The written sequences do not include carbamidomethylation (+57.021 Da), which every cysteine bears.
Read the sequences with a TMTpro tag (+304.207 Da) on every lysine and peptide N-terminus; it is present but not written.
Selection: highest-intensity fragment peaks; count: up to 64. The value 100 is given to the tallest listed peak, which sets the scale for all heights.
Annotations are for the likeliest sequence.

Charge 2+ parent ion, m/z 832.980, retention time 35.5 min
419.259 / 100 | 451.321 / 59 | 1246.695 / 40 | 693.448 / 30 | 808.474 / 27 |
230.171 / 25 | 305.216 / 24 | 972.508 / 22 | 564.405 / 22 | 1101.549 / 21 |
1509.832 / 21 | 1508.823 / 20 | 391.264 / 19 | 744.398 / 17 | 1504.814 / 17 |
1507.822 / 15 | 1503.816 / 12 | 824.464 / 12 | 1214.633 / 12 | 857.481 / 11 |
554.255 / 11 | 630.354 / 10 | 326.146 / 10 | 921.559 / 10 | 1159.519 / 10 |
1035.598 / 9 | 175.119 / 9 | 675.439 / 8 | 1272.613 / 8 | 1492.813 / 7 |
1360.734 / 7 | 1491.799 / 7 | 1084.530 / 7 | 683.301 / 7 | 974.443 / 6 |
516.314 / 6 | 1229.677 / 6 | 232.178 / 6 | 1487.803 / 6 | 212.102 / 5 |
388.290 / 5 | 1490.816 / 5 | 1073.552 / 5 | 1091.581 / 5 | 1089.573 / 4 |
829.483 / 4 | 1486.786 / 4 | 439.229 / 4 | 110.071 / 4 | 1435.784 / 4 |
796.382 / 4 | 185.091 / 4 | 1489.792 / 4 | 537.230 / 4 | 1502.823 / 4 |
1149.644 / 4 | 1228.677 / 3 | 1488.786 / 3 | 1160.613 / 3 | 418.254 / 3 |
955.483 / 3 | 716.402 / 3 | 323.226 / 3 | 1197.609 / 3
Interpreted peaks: {"b1": 419.26, "y1": 451.32, "y8": 1246.70, "y3": 693.45, "y4": 808.47, "cleaved tag": 305.22, "b6": 972.51, "y2": 564.41, "b7": 1101.55, "a1": 391.26, "b4": 744.40, "prec-NH3 2+": 824.46, "b8": 1214.63, "b5": 857.48, "internal PNNLD": 554.26, "b3": 630.35, "internal PNN": 326.15, "y5": 921.56, "y6": 1035.60, "y3-H2O": 675.44, "b7-NH3": 1084.53, "internal PNNLDE": 683.30, "b2": 516.31, "y8-NH3": 1229.68, "internal PN": 212.10, "a7": 1073.55, "a5": 829.48, "internal PNNL": 439.23, "y7": 1149.64, "y8-H2O": 1228.68, "b6-NH3": 955.48, "a4": 716.40, "b8-NH3": 1197.61}
Best hit: NPNNLDEIK (99%)
Chemical formula: C60[13C]14H123N15[15N]4O23
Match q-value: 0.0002
Precursor neutral mass: 1663.945 Da

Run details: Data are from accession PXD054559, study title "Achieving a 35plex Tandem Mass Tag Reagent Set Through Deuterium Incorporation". Source organism: Homo sapiens. Experimental condition: material: cells. Enzymatic digestion was performed using trypsin. Precursor fragmentation: HCD.